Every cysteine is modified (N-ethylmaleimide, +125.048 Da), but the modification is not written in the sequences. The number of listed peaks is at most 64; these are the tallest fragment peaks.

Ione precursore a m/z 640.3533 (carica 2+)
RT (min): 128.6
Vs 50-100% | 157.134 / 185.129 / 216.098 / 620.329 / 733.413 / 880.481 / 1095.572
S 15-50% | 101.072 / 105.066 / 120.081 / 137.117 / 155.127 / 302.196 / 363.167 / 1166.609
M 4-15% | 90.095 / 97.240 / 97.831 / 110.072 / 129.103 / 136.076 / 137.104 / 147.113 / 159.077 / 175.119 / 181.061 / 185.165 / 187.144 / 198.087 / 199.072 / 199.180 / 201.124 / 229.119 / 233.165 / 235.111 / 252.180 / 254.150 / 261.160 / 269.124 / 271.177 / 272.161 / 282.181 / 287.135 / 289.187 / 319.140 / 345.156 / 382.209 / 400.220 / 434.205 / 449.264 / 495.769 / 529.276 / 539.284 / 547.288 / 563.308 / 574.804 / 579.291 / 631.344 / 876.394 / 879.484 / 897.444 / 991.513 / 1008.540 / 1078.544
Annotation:
Imm-Q 101.072
Imm-F 120.081
y1-H2O 137.117
y1 155.127
a2 157.134
internal AS 159.077
b2 185.129
internal SQ-H2O 198.087
internal SQ 216.098
internal FI-CO 233.165
b3-H2O 254.150
internal FI 261.160
internal ASQ-H2O 269.124
b3 272.161
internal ASQ 287.135
y2 302.196
internal GNF 319.140
internal SQF-H2O 345.156
internal SQF 363.167
b4-H2O 382.209
b4 400.220
internal ASQF 434.205
y3 449.264
b5-H2O 529.276
y9-H2O(2+) 539.284
b5 547.288
y4 563.308
y10-H2O(2+) 574.804
y5 620.329
parent-H2O(2+) 631.344
y6 733.413
y7 880.481
y8-NH3 991.513
y8 1008.540
y9-NH3 1078.544
y9 1095.572
y10 1166.609
Plausible peptides:
* LASQFIGNFFK(+8.01) - 99%
Molecular formula: C56[13C]6H90N12[15N]2O15
Calculated monoisotopic mass: 1278.6852 Da
Precursor mass error: +5.3 ppm
Explained intensity: 81%
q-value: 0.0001
From protein: Apoptosis inhibitor 5 homolog (cass, Q9V431)
Residues: 44-54
Organism: Drosophila melanogaster
Residues whose order the peaks leave open: none

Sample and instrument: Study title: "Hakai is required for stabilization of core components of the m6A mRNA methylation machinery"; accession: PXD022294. Sample origin: Drosophila melanogaster. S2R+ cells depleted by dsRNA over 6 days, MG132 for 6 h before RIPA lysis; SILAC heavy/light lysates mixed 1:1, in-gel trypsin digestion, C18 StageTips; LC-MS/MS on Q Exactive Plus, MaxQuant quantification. enzyme=trypsin. Instrument = Q Exactive Plus; fragmentation = HCD.